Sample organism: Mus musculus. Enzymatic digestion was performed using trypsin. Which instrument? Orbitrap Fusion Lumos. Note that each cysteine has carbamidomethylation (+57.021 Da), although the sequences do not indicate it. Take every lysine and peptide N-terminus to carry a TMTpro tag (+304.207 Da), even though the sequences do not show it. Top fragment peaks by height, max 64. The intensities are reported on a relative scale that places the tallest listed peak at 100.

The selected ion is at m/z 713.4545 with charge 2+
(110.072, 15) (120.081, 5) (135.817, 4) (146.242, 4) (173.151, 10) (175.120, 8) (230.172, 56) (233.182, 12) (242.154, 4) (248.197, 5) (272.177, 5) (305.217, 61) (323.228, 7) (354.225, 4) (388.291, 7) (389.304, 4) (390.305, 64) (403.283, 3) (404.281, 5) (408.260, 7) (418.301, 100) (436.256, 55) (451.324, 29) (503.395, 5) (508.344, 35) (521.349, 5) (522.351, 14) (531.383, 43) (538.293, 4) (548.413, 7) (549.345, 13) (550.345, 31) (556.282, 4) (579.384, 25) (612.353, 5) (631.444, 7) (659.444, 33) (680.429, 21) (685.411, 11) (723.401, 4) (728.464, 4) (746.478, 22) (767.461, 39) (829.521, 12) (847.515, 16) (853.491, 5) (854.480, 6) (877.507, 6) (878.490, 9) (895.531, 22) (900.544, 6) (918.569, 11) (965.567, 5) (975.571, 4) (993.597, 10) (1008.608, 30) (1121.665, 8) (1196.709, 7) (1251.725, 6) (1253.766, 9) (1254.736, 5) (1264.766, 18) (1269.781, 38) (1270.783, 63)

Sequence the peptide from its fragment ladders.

Precursor m/z 713.4545, charge 2+, neutral mass 1424.894 Da.

Take water plus a proton (19.018) as the start and read the y series from the C-terminus:
y1 451.324: +432.306 = K(+304.21)
y2 508.344: +57.020 = G
y3 579.384: +71.040 = A
y4 680.429: +101.045 = T
y5 767.461: +87.032 = S
y6 895.531: +128.070 = Q
y7 1008.608: +113.077 = L/I
How far from the last y ion to MH+? 417.29 = L/I with the terminal +304.21

b series read N-terminus first; origin at a proton (1.007):
b1 418.301: +417.294 = L/I with the terminal +304.21
b2 531.383: +113.082 = L/I
b3 659.444: +128.061 = Q
b4 746.478: +87.034 = S
b5 847.515: +101.037 = T
b6 918.569: +71.054 = A
b7 975.571: +57.002 = G
Between the last b ion and the whole peptide (MH+ - H2O): 432.32 = K(+304.21)

Match: ILQSTAGK, calculated mass 1424.885 Da. These steps cannot tell L from I.

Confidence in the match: 99%
Fragment assignments: 305.217 whole tag, 390.305 a1, 418.301 b1, 451.324 y1, 503.395 a2, 508.344 y2, 531.383 b2, 579.384 y3, 631.444 a3, 659.444 b3, 680.429 y4, 728.464 b4-H2O, 746.478 b4, 767.461 y5, 829.521 b5-H2O, 847.515 b5, 877.507 y6-H2O, 878.490 y6-NH3, 895.531 y6, 900.544 b6-H2O, 918.569 b6, 975.571 b7, 1008.608 y7